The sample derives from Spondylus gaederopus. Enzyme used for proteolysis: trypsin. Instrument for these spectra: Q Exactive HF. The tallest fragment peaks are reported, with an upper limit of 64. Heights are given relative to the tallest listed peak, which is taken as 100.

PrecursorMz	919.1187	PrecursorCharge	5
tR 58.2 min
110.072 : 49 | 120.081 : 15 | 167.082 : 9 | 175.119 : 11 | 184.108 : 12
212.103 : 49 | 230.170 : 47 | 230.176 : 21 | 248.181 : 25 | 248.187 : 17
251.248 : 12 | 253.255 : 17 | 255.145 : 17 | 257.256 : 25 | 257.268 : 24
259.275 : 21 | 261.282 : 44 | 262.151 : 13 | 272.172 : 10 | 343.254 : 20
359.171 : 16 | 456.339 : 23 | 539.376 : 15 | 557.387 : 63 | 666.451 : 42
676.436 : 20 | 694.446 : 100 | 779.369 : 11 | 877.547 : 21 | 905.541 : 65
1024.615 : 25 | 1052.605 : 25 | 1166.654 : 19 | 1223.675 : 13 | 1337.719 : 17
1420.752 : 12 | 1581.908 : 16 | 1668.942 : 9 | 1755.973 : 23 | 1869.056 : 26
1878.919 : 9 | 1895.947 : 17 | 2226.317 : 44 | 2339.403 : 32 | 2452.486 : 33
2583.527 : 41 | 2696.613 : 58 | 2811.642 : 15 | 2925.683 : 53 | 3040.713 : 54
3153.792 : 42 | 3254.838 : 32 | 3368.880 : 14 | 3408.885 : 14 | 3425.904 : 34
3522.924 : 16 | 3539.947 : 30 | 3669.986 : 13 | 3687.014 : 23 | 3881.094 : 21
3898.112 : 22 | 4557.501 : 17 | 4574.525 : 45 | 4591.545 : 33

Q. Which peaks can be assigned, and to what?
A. 110.072 [imm. H], 120.081 [imm. F], 175.119 [y1], 184.108 [PN-CO internal], 212.103 [PN internal], 230.170 [intact tag], 255.145 [y2-NH3], 272.172 [y2], 343.254 [b1], 359.171 [PNF internal], 456.339 [b2], 539.376 [b3-H2O], 557.387 [b3], 666.451 [a4], 676.436 [b4-H2O], 694.446 [b4], 877.547 [a6], 905.541 [b6], 1024.615 [a7], 1052.605 [b7], 1166.654 [b8], 1223.675 [b9], 1337.719 [b10], 1420.752 [b11-H2O], 1581.908 [y15], 1668.942 [y16], 1755.973 [y17], 1869.056 [y18], 1878.919 [b15-NH3], 1895.947 [b15], 2226.317 [y19], 2339.403 [y20], 2452.486 [y21], 2583.527 [y22], 2696.613 [y23], 2811.642 [y24], 2925.683 [y25], 3040.713 [y26], 3153.792 [y27], 3254.838 [y28], 3368.880 [y29], 3408.885 [y30-NH3], 3425.904 [y30], 3522.924 [y31-NH3], 3539.947 [y31], 3669.986 [y32-NH3], 3687.014 [y32], 3881.094 [y34-NH3], 3898.112 [y34], 4591.545 [precursor]

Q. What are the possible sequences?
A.
1. [+229.1629]-IITHPNFNGNTLDNDIMLIK[+229.1629]LSSPATLNSRVATVSLPR | 0.99

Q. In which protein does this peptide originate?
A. Trypsin (P00761, Sus scrofa), residues 78 to 115.